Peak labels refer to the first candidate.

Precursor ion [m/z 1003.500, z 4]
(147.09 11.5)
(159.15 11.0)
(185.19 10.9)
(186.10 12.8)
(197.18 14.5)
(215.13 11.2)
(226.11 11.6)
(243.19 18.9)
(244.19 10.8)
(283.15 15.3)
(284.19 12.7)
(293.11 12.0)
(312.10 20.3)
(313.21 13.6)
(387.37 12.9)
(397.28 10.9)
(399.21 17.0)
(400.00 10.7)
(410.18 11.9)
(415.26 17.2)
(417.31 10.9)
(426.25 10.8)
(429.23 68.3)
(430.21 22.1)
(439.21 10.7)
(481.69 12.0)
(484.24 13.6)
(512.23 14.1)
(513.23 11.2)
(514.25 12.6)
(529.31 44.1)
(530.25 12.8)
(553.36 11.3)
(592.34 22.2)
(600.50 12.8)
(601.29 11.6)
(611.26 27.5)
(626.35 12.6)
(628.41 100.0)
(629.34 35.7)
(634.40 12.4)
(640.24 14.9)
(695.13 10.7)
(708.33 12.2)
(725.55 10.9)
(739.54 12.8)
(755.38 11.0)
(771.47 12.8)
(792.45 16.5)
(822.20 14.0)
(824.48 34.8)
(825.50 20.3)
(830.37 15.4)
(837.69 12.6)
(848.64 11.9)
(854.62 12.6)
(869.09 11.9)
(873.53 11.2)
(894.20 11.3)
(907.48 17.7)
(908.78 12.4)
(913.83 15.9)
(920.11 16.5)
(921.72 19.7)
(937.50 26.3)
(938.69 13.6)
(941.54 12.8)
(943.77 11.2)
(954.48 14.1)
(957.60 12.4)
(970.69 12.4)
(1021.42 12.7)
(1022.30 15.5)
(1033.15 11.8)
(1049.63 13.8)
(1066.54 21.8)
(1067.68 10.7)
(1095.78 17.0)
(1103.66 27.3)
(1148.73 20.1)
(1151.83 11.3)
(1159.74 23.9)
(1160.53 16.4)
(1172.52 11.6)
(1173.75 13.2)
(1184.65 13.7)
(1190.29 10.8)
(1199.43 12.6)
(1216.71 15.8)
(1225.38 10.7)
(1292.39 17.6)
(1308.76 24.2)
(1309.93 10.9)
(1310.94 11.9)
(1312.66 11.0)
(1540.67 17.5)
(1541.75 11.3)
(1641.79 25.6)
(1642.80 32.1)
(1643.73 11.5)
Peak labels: 147.09 = y1, 215.13 = y4^2+, 399.21 = b4-NH3, 429.23 = y4, 430.21 = y4 M+1, 512.23 = b5-NH3, 529.31 = b5, 530.25 = b5 M+1, 592.34 = y5, 628.41 = b6, 629.34 = b6 M+1, 708.33 = b7-NH3, 725.55 = b7, 792.45 = y7, 824.48 = b8, 825.50 = b8 M+1, 907.48 = y8, 937.50 = b9, 938.69 = b9 M+1, 1021.42 = y17^2+, 1066.54 = b10, 1067.68 = b10 M+1, 1159.74 = y19^2+, 1308.76 = y22^2+, 1312.66 = y11, 1540.67 = y12, 1541.75 = y12 M+1, 1641.79 = y13, 1642.80 = y13 M+1
Putative IDs:
#1 NPFGLVPVLENSQGQLIYESAITC(nem)EYLDEAYPGKK 0.99
Mods: N-ethylmaleimide on C24
Monoisotopic mass: 4009.9659 Da
Bond coverage: 17 of 34
Protein: Glutathione S-transferase omega-1 (GSTO1, P78417)
Position in protein: 67-101
Taxon: Homo sapiens
Precursor neutral mass: 4009.971 Da
Order not shown by the fragments: N1-L5, N11-Q13, G14-L16, I17-Y18, E19-I22, E25-L27, E29-A30, P32-K34

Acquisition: The study's record names Homo sapiens and Mus musculus. The sample: extract: in-gel tryptic digest. Proteolysis was carried out with trypsin. Mass spectrometer: Orbitrap Fusion Lumos. Fragmentation method: HCD. The fragment scans are low resolution (about ±0.5 m/z).